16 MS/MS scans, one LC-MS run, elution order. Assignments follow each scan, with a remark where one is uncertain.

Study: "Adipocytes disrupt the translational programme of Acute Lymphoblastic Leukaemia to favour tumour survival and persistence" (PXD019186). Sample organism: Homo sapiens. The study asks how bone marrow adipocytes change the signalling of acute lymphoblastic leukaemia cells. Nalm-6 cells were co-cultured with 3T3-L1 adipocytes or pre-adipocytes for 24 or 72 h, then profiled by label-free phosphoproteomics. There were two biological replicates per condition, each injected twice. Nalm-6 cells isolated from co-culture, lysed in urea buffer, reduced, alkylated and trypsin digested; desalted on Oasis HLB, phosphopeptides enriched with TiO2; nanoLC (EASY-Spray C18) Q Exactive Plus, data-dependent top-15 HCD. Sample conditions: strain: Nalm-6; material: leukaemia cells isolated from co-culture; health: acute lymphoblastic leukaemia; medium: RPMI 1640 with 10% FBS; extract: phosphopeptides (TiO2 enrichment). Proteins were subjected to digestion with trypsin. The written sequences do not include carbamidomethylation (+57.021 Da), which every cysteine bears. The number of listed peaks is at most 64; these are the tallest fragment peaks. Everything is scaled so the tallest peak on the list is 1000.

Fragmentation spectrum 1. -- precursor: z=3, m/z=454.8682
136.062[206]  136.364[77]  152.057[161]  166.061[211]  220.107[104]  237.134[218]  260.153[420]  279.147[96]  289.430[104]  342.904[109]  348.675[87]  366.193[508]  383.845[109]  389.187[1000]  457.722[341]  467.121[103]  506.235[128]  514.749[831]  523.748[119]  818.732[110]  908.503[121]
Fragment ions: 260.153 (y4++), 366.193 (y6++ +PD), 237.134 (b2 +VH), 457.722 (y8-H3PO4++), 514.749 (y9-H3PO4++)
Hits:
1) VHNNS[Phospho]PDTSRR (confidence 90%)
Chemical formula: C50H84N21O22P | Cleavages seen: 3 of 10 | Organism: Homo sapiens

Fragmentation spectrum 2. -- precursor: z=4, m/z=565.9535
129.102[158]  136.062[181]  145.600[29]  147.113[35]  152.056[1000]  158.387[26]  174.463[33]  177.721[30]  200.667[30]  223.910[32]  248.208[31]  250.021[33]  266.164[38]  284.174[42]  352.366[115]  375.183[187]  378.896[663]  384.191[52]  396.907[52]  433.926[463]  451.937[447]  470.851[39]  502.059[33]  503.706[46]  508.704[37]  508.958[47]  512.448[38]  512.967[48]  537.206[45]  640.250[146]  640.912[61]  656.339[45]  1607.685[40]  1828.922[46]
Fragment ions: 147.113 (y1 +K), 284.174 (y2 +H), 656.339 (y5 +KED), 129.102 (y1-H2O), 384.191 (y6-H2O++)
Hits:
1) KDDSHS[Phospho]AEDS[Phospho]EDEKEDHK (confidence 25%)
2) KDDS[Phospho]HSAEDS[Phospho]EDEKEDHK (confidence 20%)
3) KDDS[Phospho]HS[Phospho]AEDSEDEKEDHK (confidence 15%)
The site of the modification is ambiguous.

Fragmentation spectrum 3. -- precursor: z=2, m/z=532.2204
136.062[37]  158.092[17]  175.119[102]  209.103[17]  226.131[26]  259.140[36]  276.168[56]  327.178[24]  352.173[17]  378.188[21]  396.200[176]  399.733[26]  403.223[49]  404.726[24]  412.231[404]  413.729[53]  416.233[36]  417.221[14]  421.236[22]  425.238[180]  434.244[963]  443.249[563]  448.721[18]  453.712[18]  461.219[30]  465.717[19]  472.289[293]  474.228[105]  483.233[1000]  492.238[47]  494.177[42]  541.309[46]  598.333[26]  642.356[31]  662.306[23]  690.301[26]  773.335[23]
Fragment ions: 175.119 (y1 +R), 276.168 (y2 +T), 472.289 (y4 +PV), 448.721 (y7++ +RTS[Phospho]), 158.092 (y1-NH3), 259.140 (y2-NH3), 541.309 (y5-H3PO4), 642.356 (y6-H3PO4), 399.733 (y7-H3PO4++), 226.131 (b2-H3PO4), 327.178 (b3-H3PO4), 494.177 (b4-H3PO4), 690.301 (b6-H3PO4), 483.233 (p-H3PO4++)
Hits:
1) S[Phospho]RTS[Phospho]PVTR (confidence 99%)
Chemical formula: C36H68N14O19P2 | Cleavages seen: 4 of 7 | Organism: Homo sapiens

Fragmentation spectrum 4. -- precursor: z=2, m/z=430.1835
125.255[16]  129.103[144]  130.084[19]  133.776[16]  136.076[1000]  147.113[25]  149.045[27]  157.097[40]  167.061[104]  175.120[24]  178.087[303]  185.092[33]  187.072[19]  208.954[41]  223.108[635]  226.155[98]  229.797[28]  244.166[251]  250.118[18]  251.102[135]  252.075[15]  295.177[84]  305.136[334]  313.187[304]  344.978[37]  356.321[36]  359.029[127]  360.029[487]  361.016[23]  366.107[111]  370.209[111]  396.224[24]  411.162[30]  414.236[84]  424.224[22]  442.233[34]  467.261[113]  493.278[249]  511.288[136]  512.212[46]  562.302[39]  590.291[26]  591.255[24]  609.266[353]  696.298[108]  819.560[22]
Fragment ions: 147.113 (y1 +K), 244.166 (y2 +P), 411.162 (y3 +S[Phospho]), 512.212 (y4 +T), 609.266 (y5 +P), 305.136 (y5++), 696.298 (y6 +S), 251.102 (b2 +YS), 129.103 (y1-H2O), 226.155 (y2-H2O), 313.187 (y3-H3PO4), 414.236 (y4-H3PO4), 511.288 (y5-H3PO4), 591.255 (y5-H2O), 223.108 (a2), 157.097 (int SP-CO), 185.092 (int SP), 366.107 (int PTS[Phospho]), 136.076 (Imm-Y)
Hits:
1) YSPTS[Phospho]PK (confidence 99%)
Chemical formula: C35H55N8O15P | Cleavages seen: 6 of 6 | Organism: Homo sapiens

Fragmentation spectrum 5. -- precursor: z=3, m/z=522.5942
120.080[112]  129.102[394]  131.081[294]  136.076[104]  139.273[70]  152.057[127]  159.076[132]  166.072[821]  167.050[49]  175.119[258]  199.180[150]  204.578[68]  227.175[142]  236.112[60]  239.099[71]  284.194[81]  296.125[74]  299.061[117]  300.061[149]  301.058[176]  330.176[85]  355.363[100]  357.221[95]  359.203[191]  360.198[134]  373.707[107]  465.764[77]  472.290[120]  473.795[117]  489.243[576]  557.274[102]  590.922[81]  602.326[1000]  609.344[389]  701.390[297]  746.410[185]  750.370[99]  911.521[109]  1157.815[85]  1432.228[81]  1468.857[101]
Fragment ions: 175.119 (y1 +R), 360.198 (y3 +AN), 489.243 (y4 +E), 602.326 (y5 +L), 701.390 (y6 +V), 911.521 (y8 +PL), 159.076 (b2 +SA), 236.112 (b5-NH3++), 557.274 (b6-H3PO4), 131.081 (a2), 330.176 (int SNK)
Hits:
1) SASNKS[Phospho]PLVLEANR (confidence 75%)
2) SAS[Phospho]NKSPLVLEANR (confidence 20%)
The site of the modification is ambiguous.
Organism: Homo sapiens

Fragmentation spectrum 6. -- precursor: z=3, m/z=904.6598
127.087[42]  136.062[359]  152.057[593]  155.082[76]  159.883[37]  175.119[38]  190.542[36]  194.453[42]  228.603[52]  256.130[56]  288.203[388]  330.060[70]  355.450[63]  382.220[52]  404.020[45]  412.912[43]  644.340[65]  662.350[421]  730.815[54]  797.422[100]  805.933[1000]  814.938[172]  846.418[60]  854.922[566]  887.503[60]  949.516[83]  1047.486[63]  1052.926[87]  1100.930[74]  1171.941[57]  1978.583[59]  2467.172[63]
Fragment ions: 175.119 (y1 +R), 288.203 (y2 +L), 155.082 (b2 +GP), 256.130 (b3 +T), 730.815 (y13-H3PO4++), 1052.926 (y18-H3PO4++), 127.087 (a2)
Hits:
1) GPTSS[Phospho]PCEEEGDEGEEDRTS[Phospho]DLR (confidence 40%)
2) GPTSS[Phospho]PCEEEGDEGEEDRT[Phospho]SDLR (confidence 25%)
3) GPTS[Phospho]SPCEEEGDEGEEDRTS[Phospho]DLR (confidence 10%)
4) GPTS[Phospho]SPCEEEGDEGEEDRT[Phospho]SDLR (confidence 5%)
The site of the modification is ambiguous.
Organism: Homo sapiens

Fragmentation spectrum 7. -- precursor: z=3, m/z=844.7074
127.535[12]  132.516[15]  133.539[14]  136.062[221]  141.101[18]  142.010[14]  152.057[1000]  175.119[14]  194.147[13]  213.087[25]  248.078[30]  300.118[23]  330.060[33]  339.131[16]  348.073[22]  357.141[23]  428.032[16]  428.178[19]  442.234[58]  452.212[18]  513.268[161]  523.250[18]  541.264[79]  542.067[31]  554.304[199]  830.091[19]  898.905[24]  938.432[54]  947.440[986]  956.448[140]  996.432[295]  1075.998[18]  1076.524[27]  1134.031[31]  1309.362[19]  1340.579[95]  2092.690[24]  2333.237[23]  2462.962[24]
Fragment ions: 175.119 (y1 +R), 554.304 (y6), 996.432 (y21++), 428.178 (b5), 541.264 (b6 +L), 947.440 (y21-H3PO4++), 523.250 (b6-H2O), 141.101 (a2), 513.268 (a6), 213.087 (int PD), 300.118 (int PDS), 357.141 (int PDSG)
Hits:
1) APDSGLPSGGGGRPGCAYPGS[Phospho]PGPGAR (confidence 50%)
2) APDSGLPS[Phospho]GGGGRPGCAYPGSPGPGAR (confidence 10%)
The site of the modification is ambiguous.

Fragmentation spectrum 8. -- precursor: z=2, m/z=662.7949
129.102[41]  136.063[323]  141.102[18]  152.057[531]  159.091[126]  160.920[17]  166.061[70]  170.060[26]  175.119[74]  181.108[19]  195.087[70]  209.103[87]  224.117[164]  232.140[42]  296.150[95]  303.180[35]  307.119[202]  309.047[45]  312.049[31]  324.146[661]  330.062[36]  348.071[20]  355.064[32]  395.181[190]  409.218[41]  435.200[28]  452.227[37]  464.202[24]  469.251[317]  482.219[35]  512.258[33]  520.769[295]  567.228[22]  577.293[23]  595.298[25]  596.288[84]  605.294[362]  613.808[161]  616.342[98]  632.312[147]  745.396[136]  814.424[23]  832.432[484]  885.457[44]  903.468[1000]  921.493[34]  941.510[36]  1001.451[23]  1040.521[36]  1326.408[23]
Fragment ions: 175.119 (y1 +R), 232.140 (y2 +G), 567.228 (y5 +PAS[Phospho]), 1001.451 (y9), 324.146 (b2 +WH), 395.181 (b3 +A), 482.219 (b4 +S), 595.298 (b5 +L), 469.251 (y5-H3PO4), 632.312 (y6-H3PO4), 745.396 (y7-H3PO4), 832.432 (y8-H3PO4), 903.468 (y9-H3PO4), 1040.521 (y10-H3PO4), 520.769 (y10-H3PO4++), 464.202 (b4-H2O), 577.293 (b5-H2O), 296.150 (a2), 613.808 (p-H3PO4++), 181.108 (int HA-CO), 209.103 (int HA), 409.218 (int HASL), 159.091 (Imm-W)
Hits:
1) WHASLYPAS[Phospho]GR (confidence 99%)
Chemical formula: C57H82N17O18P | Cleavages seen: 7 of 10 | Organism: Homo sapiens

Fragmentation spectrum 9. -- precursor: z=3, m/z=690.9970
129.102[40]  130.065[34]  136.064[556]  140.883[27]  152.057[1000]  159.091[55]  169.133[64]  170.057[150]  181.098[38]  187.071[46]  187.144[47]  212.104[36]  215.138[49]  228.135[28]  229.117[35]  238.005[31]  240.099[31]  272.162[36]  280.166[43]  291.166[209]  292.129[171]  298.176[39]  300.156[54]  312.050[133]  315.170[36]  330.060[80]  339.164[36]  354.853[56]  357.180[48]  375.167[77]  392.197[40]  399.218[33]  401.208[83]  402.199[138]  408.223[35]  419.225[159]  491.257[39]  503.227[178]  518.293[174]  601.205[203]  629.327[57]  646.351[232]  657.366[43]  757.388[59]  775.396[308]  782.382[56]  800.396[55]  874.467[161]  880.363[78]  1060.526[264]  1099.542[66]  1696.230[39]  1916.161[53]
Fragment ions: 291.166 (y3 +SGK), 419.225 (y4 +Q), 518.293 (y5 +V), 646.351 (y6 +Q), 775.396 (y7 +E), 874.467 (y8 +V), 1060.526 (y10 +GE), 292.129 (b2 +YQ), 601.205 (b4 +T[Phospho]Q), 129.102 (y1-H2O), 402.199 (y4-NH3), 629.327 (y6-NH3), 315.170 (y6-NH3++), 757.388 (y7-H2O), 375.167 (b3-H3PO4), 503.227 (b4-H3PO4), 800.396 (b7-H3PO4), 880.363 (b7-H2O), 1099.542 (b10-H3PO4), 187.071 (int GE), 187.144 (int TL-CO), 215.138 (int TL), 228.135 (int QV), 229.117 (int EV), 272.162 (int TLG), 280.166 (int PVT-H2O), 298.176 (int PVT), 300.156 (int LGE)
Hits:
1) YQT[Phospho]QPVTLGEVEQVQSGK (confidence 98%)
Chemical formula: C86H140N23O34P | Cleavages seen: 9 of 17 | Organism: Homo sapiens

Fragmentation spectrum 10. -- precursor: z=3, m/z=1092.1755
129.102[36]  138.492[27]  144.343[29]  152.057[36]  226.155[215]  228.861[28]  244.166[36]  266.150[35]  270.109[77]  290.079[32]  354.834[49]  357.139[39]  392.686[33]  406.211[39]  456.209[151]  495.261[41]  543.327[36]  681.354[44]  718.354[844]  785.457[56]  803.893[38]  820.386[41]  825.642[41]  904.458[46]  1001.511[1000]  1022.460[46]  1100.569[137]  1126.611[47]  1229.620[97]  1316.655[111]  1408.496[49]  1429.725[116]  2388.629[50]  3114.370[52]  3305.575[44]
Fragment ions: 406.211 (y4), 718.354 (y7 +PTN), 904.458 (y9 +SV), 1001.511 (y10 +P), 1100.569 (y11 +V), 1229.620 (y12 +E), 1316.655 (y13 +S), 1429.725 (y14 +L), 456.209 (b5), 681.354 (b7 +PK), 129.102 (y1-H2O), 226.155 (int PK), 270.109 (int GPD), 357.139 (int SGPD)
Hits:
1) VSGPDPKPGSNCS[Phospho]PAQSVLSEVPSVPTNGMAK (confidence 65%)
2) VSGPDPKPGS[Phospho]NCSPAQSVLSEVPSVPTNGMAK (confidence 15%)
3) VSGPDPKPGSNCSPAQS[Phospho]VLSEVPSVPTNGMAK (confidence 10%)
The site of the modification is ambiguous.
Organism: Homo sapiens

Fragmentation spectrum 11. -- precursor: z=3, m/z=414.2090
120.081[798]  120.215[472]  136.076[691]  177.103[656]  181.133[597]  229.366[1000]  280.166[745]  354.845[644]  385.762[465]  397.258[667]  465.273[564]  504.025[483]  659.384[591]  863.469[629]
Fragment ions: 397.258 (y3 +HLK), 659.384 (y5 +YV), 863.469 (y7 +GF), 280.166 (b3-H3PO4), 120.081 (Imm-F), 136.076 (Imm-Y)
Hits:
1) S[Phospho]PLGFYVHLK (confidence 90%)
Chemical formula: C57H86N13O16P | Cleavages seen: 3 of 9 | Organism: Homo sapiens

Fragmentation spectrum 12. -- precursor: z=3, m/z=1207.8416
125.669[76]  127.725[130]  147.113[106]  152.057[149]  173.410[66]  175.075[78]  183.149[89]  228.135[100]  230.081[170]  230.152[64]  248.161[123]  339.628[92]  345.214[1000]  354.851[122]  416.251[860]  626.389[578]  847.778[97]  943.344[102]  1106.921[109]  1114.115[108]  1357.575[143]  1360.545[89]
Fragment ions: 147.113 (y1 +K), 248.161 (y2 +T), 345.214 (y3 +P), 416.251 (y4 +A), 626.389 (y6 +PI), 1357.575 (y12), 230.152 (y2-H2O), 228.135 (int VQ)
Hits:
1) YM[Oxidation]AENPTAGVVQEEEEDNLEYDS[Phospho]DGNPIAPTK (confidence 45%)
2) YM[Oxidation]AENPTAGVVQEEEEDNLEY[Phospho]DSDGNPIAPTK (confidence 15%)
The site of the modification is ambiguous.

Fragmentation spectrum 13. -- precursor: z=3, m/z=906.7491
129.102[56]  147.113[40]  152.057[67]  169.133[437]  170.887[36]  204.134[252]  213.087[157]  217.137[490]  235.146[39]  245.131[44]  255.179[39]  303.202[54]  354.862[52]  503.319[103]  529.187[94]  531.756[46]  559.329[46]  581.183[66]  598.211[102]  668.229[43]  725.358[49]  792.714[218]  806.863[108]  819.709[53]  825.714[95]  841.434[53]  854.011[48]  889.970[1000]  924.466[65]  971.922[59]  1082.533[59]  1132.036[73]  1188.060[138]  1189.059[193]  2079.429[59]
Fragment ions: 147.113 (y1 +K), 204.134 (y2 +G), 303.202 (y3 +V), 503.319 (y5 +SL), 841.434 (y16++), 889.970 (y17++ +P), 245.131 (b2 +IM), 129.102 (y1-H2O), 1082.533 (y21-H3PO4++), 217.137 (a2), 213.087 (int PD), 529.187 (int PDSND)
Hits:
1) IMPDSNDS[Phospho]PPAEREPGEVVDSLVGK (confidence 85%)
2) IMPDS[Phospho]NDSPPAEREPGEVVDSLVGK (confidence 5%)
The site of the modification is ambiguous.
Chemical formula: C111H181N30O45PS | Cleavages seen: 7 of 24 | Organism: Homo sapiens

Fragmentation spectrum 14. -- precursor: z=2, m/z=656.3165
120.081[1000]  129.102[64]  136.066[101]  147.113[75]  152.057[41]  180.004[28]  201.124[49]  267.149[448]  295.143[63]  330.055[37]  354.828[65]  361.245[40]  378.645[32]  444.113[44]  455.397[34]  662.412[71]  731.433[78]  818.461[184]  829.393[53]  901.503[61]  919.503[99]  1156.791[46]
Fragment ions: 147.113 (y1 +K), 361.245 (y3 +TL), 662.412 (y6 +TSL), 829.393 (y7 +S[Phospho]), 295.143 (b2 +FF), 129.102 (y1-H2O), 731.433 (y7-H3PO4), 818.461 (y8-H3PO4), 919.503 (y9-H3PO4), 267.149 (a2), 201.124 (int SL), 120.081 (Imm-F)
Hits:
1) FFTSS[Phospho]TSLTLK (confidence 75%)
2) FFTSSTS[Phospho]LTLK (confidence 10%)
3) FFTSST[Phospho]SLTLK (confidence 5%)
4) FFTS[Phospho]STSLTLK (confidence 5%)
The site of the modification is ambiguous.
Organism: Homo sapiens

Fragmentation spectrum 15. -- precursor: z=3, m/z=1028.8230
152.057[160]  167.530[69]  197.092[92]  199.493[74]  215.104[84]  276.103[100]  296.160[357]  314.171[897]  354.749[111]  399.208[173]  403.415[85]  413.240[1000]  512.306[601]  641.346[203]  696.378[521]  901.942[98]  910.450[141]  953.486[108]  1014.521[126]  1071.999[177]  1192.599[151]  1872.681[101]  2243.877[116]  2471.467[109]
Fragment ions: 399.208 (y3 +SHR), 696.378 (y6 +PSL), 1071.999 (y21++), 215.104 (b2 +[Acetyl]-AT), 314.171 (b3 +V), 413.240 (b4 +V), 512.306 (b5 +V), 641.346 (b6 +E), 953.486 (y9-H3PO4), 1192.599 (y12-H3PO4), 197.092 (b2-H2O), 296.160 (b3-H2O)
Hits:
1) [Acetyl]-ATVVVEATEPEPSGSIANPAASTS[Phospho]PSLSHR (confidence 65%)
2) [Acetyl]-ATVVVEATEPEPSGSIANPAAS[Phospho]TSPSLSHR (confidence 15%)
3) [Acetyl]-ATVVVEATEPEPSGSIANPAAST[Phospho]SPSLSHR (confidence 5%)
The site of the modification is ambiguous.
Organism: Homo sapiens

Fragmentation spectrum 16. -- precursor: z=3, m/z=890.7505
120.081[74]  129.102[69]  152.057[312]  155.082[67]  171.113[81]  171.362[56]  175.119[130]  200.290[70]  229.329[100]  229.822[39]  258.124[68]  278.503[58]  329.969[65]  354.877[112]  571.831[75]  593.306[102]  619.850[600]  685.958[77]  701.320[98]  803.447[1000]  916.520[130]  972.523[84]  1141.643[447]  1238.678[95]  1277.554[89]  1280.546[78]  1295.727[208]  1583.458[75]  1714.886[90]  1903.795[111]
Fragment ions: 175.119 (y1 +R), 593.306 (y5), 803.447 (y7 +PI), 916.520 (y8 +L), 1141.643 (y10 +PQ), 1238.678 (y11 +P), 619.850 (y11++), 1295.727 (y12 +G), 1277.554 (b13-H3PO4), 155.082 (int GP)
Hits:
1) ESQMTPSHGGS[Phospho]PVGPPQLPIMSSLR (confidence 35%)
2) ESQMT[Phospho]PSHGGSPVGPPQLPIMSSLR (confidence 35%)
3) ES[Phospho]QMTPSHGGSPVGPPQLPIMSSLR (confidence 10%)
4) ESQMTPS[Phospho]HGGSPVGPPQLPIMSSLR (confidence 10%)
The site of the modification is ambiguous.
Organism: Homo sapiens